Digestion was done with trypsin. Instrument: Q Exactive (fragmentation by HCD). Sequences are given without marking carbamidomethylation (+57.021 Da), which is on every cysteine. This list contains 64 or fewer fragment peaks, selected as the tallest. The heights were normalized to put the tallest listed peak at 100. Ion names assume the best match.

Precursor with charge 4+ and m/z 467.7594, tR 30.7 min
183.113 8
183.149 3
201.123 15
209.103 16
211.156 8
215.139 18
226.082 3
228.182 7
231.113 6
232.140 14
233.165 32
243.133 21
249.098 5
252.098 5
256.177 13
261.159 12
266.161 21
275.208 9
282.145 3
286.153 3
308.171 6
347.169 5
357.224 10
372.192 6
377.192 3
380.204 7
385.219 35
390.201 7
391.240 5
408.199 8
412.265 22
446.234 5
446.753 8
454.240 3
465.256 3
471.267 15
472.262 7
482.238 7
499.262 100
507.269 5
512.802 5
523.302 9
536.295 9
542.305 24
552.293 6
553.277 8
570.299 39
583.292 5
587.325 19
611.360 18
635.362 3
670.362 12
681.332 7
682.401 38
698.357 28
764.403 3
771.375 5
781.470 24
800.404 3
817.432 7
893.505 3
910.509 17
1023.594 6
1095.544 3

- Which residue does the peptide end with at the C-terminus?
  Lysine, written K.

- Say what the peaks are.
  y2 +KK 275.21
y3 +H 412.27
y5 +AQ 611.36
y6 +A 682.40
y7 +V 781.47
y7^2+ 391.24
y7^3+ 261.16
y8 +E 910.51
y9 +L 1023.59
b2 +RV 256.18
b3 +E 385.22
b4 +N 499.26
b5 +A 570.30
b6 +Q 698.36
y4-17 523.30
y8-18^2+ 446.75
b4-17 482.24
b5-18 552.29
b5-17 553.28
b6-17 681.33
a2 228.18
a3 357.22
a4 471.27
a5 542.31
a6 670.36
internal LE-28 215.14
internal LE 243.13
internal HK 266.16
internal AQF 347.17
internal FLE-18 372.19
internal FLE 390.20
internal AAQH 408.20
internal AQHK 465.26

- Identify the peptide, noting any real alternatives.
  RVENAQFLEVAAQHKK [99%]